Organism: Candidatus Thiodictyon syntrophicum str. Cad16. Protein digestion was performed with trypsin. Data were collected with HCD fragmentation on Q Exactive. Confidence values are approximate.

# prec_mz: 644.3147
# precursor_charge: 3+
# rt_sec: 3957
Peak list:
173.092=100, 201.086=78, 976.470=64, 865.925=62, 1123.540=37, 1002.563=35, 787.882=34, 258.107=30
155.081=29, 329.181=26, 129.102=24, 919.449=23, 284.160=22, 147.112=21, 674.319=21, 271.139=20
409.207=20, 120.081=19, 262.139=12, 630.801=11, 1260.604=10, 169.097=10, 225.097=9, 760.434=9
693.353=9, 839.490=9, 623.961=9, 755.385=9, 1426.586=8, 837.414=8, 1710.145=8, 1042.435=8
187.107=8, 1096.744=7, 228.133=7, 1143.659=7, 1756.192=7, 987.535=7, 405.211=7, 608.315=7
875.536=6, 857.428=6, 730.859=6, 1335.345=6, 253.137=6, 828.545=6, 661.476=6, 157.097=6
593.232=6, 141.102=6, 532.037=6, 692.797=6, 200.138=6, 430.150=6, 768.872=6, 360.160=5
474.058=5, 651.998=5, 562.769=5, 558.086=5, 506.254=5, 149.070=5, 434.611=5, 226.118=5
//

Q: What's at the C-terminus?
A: Lysine (K)

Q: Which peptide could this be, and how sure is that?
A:
1. AEGVNLSHFGPEGNLFDK	very high, 99%

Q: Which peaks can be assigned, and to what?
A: a(2) at 173.09, b(2) at 201.09, y(9) at 976.47, y(16)++ at 865.93, y(10) at 1123.54, y(14)++ at 787.88, b(3) at 258.11, GP internal at 155.08, y(1)-H2O at 129.10, y(8) at 919.45, y(1) at 147.11, y(12)++ at 674.32, GVN internal at 271.14, y(3) at 409.21, imm F at 120.08, y(2) at 262.14, y(11)++ at 630.80, y(11) at 1260.60, SH internal at 225.10, y(6) at 693.35, y(15)++ at 837.41, NL internal at 228.13, y(13)++ at 730.86, y(4)-NH3++ at 253.14, GV internal at 157.10, NL-CO internal at 200.14

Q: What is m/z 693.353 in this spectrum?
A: Peak m/z 693.353 -> y(6): the last 6 residues (GNLFDK), charge 1+.

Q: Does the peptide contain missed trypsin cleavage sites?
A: None present.

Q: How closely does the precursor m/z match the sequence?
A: Compared with the calculated m/z (644.3146), the error amounts to +0.1 ppm.